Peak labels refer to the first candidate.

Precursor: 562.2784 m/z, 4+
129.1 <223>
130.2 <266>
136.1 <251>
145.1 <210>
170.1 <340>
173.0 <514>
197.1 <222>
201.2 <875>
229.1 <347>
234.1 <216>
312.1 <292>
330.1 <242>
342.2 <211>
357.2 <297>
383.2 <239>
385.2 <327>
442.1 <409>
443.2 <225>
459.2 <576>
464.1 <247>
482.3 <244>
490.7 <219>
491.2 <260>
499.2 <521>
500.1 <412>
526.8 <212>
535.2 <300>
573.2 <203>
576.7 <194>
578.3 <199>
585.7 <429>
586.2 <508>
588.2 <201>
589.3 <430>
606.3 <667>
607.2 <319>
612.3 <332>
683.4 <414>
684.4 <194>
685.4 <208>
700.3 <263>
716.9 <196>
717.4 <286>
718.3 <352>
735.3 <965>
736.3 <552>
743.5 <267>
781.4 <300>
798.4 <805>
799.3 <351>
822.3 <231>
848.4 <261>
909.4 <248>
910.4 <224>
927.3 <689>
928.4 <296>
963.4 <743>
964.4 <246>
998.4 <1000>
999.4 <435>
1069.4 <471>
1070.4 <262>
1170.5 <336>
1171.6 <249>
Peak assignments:
173.0,b3^2
342.2,y6^2
357.2,y10^3
385.2,y3
442.1,b4-NH3
459.2,b4
482.3,b8^2 or y4-NH3
499.2,y4
535.2,y10^2
576.7,y11-H2O^2
586.2,y11^2
588.2,b5-H2O
589.3,b10^2
606.3,b5
607.2,b5+i
612.3,y5
683.4,y6
684.4,y6+i
700.3,y13^2
717.4,b6-H2O
735.3,b6
736.3,b6+i
781.4,y7-NH3
798.4,y7
799.3,y7+i
848.4,b7
909.4,y8-H2O
927.3,y8
928.4,y8+i
963.4,b8
964.4,b8+i
998.4,y9
999.4,y9+i
1069.4,y10
1070.4,y10+i
1170.5,y11
1171.6,y11+i
Hits:
1) KESNFEIDITAAEDAINHTK | 99%
PTMs: none; Calculated mass: 2245.0863 Da; Mass error: -0.8 ppm; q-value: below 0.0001; Organism: Trichodesmium erythraeum; Neutral mass: 2245.084 Da

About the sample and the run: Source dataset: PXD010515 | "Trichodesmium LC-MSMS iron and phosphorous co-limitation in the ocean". This one is from Trichodesmium erythraeum IMS101. Proteolysis was carried out with trypsin. Acquired on Orbitrap Fusion. MS2 resolution: low (0.5 m/z tolerance).